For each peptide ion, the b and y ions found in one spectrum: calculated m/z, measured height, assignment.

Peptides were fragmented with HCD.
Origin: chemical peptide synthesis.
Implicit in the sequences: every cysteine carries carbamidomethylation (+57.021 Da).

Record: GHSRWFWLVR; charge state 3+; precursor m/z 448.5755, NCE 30
175.119 | 148 "y1"; 194.139 | 4 "y3^2+"; 195.088 | 227 "b2"; 219.614 | 20 "b4^2+"; 274.187 | 74 "y2"; 282.120 | 11 "b3"
312.654 | 31 "b5^2+"; 386.188 | 52 "b6^2+"; 387.271 | 213 "y3"; 438.221 | 33 "b4"; 479.228 | 33 "b7^2+"; 531.803 | 54 "y7^2+"
535.770 | 15 "b8^2+"; 573.351 | 236 "y4"; 575.319 | 1000 "y8^2+"; 624.300 | 23 "b5"; 643.849 | 29 "y9^2+"; 720.419 | 57 "y5"
771.369 | 52 "b6"; 906.498 | 59 "y6"; 957.448 | 17 "b7"

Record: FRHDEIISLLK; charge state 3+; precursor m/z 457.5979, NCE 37
147.113 | 481 "y1"; 221.121 | 114 "b3^2+"; 260.197 | 408 "y2"; 278.635 | 557 "b4^2+"; 304.177 | 248 "b2"; 343.156 | 691 "b5^2+"
373.281 | 92 "y3"; 399.698 | 196 "b6^2+"; 441.236 | 179 "b3"; 456.240 | 38 "b7^2+"; 460.313 | 351 "y4"; 499.756 | 62 "b8^2+"
556.263 | 691 "b4"; 573.397 | 203 "y5"; 685.305 | 1000 "b5"; 686.481 | 36 "y6"; 798.389 | 373 "b6"; 815.524 | 7 "y7"
911.473 | 41 "b7"; 930.551 | 4 "y8"; 998.505 | 74 "b8"; 1111.589 | 13 "b9"

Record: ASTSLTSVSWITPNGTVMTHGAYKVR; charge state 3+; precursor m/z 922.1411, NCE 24
159.076 | 13 "b2"; 175.119 | 44 "y1"; 347.156 | 25 "b4"; 460.240 | 39 "b5"; 561.288 | 58 "b6"; 660.348 | 33 "y12^2+"
717.370 | 25 "y13^2+"; 747.388 | 28 "b8"; 765.896 | 410 "y14^2+"; 816.420 | 458 "y15^2+"; 834.420 | 35 "b9"; 872.962 | 499 "y16^2+"
931.511 | 31 "y8"; 966.001 | 331 "y17^2+"; 1009.517 | 1000 "y18^2+"; 1059.052 | 178 "y19^2+"; 1102.568 | 352 "y20^2+"; 1153.092 | 441 "y21^2+"
1209.634 | 85 "y22^2+"; 1253.150 | 52 "y23^2+"; 1530.785 | 93 "y14"; 1631.832 | 45 "y15"

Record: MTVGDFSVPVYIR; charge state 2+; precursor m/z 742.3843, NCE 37
175.119 | 260 "y1"; 233.095 | 265 "b2"; 288.203 | 47 "y2"; 451.266 | 90 "y3"; 504.212 | 30 "b5"; 550.335 | 24 "y4"
647.388 | 1000 "y5"; 738.313 | 11 "b7"; 746.456 | 200 "y6"; 833.488 | 496 "y7"; 980.556 | 614 "y8"; 1095.583 | 197 "y9"
1152.605 | 743 "y10"; 1251.673 | 257 "y11"; 1352.721 | 49 "y12"

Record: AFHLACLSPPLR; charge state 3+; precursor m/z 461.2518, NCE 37
175.119 | 237 "y1"; 193.132 | 15 "y3^2+"; 219.113 | 19 "b2"; 241.658 | 134 "y4^2+"; 288.203 | 49 "y2"; 356.172 | 342 "b3"
385.256 | 427 "y3"; 469.256 | 197 "b4"; 482.309 | 1000 "y4"; 540.293 | 227 "b5"; 569.341 | 276 "y5"; 682.425 | 19 "y6"
700.324 | 175 "b6"; 813.408 | 13 "b7"

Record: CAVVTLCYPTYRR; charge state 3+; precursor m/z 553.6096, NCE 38
175.119 | 799 "y1"; 232.075 | 962 "b2"; 331.143 | 619 "b3"; 346.696 | 68 "y5^2+"; 428.227 | 128 "y6^2+"; 508.243 | 223 "y7^2+"
564.785 | 370 "y8^2+"; 615.308 | 895 "y9^2+"; 664.843 | 1000 "y10^2+"; 692.384 | 387 "y5"; 714.377 | 822 "y11^2+"; 749.895 | 443 "y12^2+"
855.447 | 74 "y6"; 1015.478 | 141 "y7"